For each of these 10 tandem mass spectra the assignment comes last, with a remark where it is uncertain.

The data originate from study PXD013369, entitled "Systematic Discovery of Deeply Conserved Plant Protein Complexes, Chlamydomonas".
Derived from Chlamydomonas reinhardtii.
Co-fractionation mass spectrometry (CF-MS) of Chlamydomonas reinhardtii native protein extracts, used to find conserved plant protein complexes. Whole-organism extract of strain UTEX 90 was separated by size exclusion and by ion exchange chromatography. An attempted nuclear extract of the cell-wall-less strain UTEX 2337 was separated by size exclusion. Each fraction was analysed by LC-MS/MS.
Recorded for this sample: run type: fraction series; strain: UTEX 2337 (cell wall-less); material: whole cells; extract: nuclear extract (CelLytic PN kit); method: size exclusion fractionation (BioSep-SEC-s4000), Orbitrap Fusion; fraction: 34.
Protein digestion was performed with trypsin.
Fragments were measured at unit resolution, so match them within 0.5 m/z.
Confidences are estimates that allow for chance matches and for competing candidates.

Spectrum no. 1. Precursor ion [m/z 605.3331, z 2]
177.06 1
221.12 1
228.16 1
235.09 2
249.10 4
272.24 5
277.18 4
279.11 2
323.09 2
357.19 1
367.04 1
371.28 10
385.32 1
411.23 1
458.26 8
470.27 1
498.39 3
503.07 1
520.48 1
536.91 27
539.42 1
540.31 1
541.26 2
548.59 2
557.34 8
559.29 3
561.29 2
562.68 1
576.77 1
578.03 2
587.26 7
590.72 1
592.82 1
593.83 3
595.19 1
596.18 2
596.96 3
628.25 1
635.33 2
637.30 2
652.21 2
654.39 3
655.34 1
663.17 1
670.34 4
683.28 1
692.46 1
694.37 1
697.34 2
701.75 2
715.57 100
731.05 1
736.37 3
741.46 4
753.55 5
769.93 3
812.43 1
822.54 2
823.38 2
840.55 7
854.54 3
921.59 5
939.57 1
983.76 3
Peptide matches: none found

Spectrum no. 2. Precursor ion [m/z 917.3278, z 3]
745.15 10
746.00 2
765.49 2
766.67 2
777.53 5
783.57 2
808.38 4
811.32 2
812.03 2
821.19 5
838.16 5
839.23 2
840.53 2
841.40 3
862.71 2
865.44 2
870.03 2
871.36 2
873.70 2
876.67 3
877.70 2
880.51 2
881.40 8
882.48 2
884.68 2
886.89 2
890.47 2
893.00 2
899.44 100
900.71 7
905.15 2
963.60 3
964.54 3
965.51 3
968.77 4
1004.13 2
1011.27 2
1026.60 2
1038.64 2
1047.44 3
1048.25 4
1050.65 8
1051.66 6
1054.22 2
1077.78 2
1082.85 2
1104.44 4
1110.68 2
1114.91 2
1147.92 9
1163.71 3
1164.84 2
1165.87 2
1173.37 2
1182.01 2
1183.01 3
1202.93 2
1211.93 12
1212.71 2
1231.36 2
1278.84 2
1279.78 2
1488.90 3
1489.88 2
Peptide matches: no reliable match

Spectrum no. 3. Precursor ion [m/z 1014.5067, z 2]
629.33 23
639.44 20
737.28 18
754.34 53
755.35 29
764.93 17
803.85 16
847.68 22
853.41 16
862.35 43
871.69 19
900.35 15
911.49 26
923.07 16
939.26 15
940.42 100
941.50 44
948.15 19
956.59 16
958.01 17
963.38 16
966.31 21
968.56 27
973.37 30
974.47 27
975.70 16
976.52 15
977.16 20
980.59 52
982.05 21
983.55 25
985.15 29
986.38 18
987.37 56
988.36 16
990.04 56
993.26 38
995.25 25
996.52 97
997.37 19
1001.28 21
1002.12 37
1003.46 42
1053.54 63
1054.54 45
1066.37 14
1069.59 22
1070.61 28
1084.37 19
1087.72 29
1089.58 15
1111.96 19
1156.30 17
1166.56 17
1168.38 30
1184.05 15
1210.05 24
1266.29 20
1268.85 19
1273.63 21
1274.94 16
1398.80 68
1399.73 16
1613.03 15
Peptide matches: not identified

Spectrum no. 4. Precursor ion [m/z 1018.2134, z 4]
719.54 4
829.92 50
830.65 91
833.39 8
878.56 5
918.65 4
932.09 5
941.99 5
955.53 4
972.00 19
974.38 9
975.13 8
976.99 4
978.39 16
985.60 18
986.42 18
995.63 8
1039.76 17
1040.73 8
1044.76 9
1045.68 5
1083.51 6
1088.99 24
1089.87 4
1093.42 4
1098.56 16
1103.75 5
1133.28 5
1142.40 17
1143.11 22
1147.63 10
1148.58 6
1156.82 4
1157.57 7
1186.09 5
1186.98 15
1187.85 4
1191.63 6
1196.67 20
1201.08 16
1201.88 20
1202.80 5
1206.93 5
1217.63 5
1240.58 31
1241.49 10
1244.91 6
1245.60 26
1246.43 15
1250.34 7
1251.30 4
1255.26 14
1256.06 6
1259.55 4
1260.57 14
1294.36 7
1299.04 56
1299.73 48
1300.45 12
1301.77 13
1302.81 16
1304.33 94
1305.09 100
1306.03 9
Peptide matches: no peptide assigned

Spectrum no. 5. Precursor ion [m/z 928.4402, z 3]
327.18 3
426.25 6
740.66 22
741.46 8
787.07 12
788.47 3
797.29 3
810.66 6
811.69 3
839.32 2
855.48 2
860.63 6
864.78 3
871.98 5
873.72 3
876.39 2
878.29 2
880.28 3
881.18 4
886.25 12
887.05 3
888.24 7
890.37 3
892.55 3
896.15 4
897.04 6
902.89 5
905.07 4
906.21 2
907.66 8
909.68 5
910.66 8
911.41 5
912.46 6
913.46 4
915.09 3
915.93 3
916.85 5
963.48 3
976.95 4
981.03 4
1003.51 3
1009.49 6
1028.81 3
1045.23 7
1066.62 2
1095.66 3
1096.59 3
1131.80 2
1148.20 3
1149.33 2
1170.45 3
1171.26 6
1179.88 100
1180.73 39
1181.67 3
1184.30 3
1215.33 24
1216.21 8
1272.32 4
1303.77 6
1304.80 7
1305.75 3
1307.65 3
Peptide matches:
* VAALAPATGAGGSGASGSKGPDGSAAAEGGNGGR: 80%
Explained peaks:
b5 426.25
y29^3 787.07
y9 788.47
y24^2 981.03
y12 1003.51
y27^2 1095.66
y29^2 1179.88
y30^2 or y14 1215.33

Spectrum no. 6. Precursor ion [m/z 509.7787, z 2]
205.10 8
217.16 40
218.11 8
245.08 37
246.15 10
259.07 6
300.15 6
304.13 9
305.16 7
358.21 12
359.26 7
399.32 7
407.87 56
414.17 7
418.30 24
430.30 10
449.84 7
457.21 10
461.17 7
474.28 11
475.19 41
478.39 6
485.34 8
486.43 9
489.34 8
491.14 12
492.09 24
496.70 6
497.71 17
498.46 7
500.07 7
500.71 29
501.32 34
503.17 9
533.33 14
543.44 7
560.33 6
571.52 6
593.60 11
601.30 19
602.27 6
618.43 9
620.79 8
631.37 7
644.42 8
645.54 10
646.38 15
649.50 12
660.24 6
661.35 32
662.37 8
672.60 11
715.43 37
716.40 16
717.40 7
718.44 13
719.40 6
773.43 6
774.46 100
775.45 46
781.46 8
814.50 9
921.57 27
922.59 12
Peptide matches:
* PFLQDLTGK: 90%
Explained peaks:
a2 217.16
b2 245.08
y3 305.16
b3 358.21
y4 418.30
b4 486.43
precursor-18^2 500.71
y5 533.33
b5 601.30
b5 iso1 602.27
y6 661.35
y6 iso1 662.37
y7 774.46
y7 iso1 775.45
y8 921.57
y8 iso1 922.59

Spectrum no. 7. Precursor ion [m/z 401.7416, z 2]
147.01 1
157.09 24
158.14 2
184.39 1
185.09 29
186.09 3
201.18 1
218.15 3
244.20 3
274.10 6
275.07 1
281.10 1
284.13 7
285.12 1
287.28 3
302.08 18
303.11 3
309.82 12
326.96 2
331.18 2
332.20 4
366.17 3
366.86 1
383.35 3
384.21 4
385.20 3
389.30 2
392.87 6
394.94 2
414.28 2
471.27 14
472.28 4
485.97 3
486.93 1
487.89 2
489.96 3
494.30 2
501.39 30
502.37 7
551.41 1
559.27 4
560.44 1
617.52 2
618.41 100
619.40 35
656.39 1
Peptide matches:
* ALAKSGGAK: 95%
Taxon: Chlamydomonas reinhardtii
Explained peaks:
a2 157.09
b2 185.09
y2 218.15
y7^2 309.82
y4 332.20
b4 384.21
precursor-18^2 392.87
b5 471.27
b5 iso1 472.28
y7 618.41
y7 iso1 619.40
b8 656.39

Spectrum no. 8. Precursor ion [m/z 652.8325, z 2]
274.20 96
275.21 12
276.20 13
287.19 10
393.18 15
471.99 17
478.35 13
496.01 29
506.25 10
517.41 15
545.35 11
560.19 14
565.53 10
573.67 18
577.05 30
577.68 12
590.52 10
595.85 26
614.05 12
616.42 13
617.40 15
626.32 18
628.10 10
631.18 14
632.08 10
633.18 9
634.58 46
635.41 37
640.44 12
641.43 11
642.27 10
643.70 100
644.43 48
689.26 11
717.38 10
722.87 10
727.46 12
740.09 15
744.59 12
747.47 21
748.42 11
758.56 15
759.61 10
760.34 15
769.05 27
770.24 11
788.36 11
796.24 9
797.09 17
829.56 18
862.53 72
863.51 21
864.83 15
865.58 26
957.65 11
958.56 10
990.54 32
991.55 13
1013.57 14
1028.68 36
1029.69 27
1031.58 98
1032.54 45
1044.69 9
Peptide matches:
* GTGVKDMVQDVR: 98%
Taxon: Chlamydomonas reinhardtii
Explained peaks:
y2 274.20
a4 287.19
y8^2 496.01
y4 517.41
y9^2 545.35
y5 616.42
precursor-18^2 643.70
y6 747.47
y6 iso1 748.42
y7 862.53
y7 iso1 863.51
y8 990.54
y8 iso1 991.55
b10-18 1013.57
b10 1031.58
b10 iso1 1032.54

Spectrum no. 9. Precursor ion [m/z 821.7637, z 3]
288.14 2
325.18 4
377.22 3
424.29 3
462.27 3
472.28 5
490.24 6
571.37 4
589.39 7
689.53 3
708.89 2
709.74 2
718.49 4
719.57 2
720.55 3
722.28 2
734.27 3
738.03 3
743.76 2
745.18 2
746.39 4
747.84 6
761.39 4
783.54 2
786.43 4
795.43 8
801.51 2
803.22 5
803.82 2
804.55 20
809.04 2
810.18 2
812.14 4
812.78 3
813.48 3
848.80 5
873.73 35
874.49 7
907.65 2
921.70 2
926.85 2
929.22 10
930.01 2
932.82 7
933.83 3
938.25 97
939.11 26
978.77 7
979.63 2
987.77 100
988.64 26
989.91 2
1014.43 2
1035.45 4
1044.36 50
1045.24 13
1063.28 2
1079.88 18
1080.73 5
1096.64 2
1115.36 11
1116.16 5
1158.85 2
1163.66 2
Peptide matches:
* FSAALVETPELAAQQASTTMLKR: 99%
Taxon: Chlamydomonas reinhardtii
Explained peaks:
b3-18 288.14
b4 377.22
b5-18 472.28
b5 490.24
b6 589.39
b7 718.49
b7 iso1 719.57
y16^2 873.73
y17-18^2 929.22
y17^2 938.25
y18^2 987.77
y19^2 1044.36
y20^2 1079.88
y21^2 1115.36
y10 1163.66

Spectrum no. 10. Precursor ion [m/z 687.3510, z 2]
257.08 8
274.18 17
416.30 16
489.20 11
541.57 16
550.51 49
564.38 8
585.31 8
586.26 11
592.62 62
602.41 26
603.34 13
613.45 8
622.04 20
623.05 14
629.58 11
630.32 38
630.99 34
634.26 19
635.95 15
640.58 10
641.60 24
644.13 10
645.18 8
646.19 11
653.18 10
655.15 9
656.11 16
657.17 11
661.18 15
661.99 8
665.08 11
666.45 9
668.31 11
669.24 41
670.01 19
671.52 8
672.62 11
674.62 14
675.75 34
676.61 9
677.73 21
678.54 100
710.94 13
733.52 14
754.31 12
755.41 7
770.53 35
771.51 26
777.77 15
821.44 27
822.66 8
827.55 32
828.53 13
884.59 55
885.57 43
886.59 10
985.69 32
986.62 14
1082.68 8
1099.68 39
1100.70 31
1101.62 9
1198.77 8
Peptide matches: unknown